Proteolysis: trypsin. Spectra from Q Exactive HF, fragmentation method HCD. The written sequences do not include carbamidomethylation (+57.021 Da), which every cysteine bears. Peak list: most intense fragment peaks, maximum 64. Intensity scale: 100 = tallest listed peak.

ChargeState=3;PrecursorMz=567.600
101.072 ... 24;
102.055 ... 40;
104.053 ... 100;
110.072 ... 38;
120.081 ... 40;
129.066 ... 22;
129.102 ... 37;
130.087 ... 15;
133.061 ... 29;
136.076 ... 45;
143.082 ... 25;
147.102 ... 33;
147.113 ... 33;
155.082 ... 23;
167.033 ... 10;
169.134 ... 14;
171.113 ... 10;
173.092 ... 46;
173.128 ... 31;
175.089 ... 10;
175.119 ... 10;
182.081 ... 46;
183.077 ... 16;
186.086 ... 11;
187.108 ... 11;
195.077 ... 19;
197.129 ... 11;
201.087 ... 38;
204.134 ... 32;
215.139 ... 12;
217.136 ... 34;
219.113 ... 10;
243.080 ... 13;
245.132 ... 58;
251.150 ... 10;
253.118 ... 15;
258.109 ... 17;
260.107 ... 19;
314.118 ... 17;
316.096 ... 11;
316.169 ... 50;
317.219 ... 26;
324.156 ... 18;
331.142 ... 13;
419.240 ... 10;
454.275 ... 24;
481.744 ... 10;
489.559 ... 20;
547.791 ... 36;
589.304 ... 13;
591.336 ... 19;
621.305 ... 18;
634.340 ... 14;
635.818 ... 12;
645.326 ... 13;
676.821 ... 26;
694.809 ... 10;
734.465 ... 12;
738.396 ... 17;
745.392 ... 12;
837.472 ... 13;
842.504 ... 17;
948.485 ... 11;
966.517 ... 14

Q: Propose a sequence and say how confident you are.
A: EAMQM[Oxidation]GAEVFHHLGK [high, 99%]

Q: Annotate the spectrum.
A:
immonium M	104.053
a2	173.092
immonium F	120.081
a1	102.055
b2	201.087
immonium H	110.072
y1-H2O	129.102
y10^2	547.791
y1	147.113
y2	204.134
y3	317.219
y12-NH3^2	676.821
immonium Q	101.072
y4	454.275
int(GA)	129.066
y5	591.336
int(MQ)	260.107
y11^2	621.305
b3-H2O	314.118
int(GAE)	258.109
y6	738.396
b2-H2O	183.077
y1-NH3	130.087
y8	966.517
y7	837.472
int(AMQ)	331.142
y2-NH3	187.108
int(LG)	171.113
int(HL)	251.150
y7^2	419.240

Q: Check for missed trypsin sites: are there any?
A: No missed sites.

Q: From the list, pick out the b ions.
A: b2.

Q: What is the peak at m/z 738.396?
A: What appears at m/z 738.396 is y6, namely the last 6 residues (FHHLGK), charge 1+.

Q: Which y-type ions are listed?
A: y1, y2, y3, y4, y5, y6, y7, y8, y10 and y11.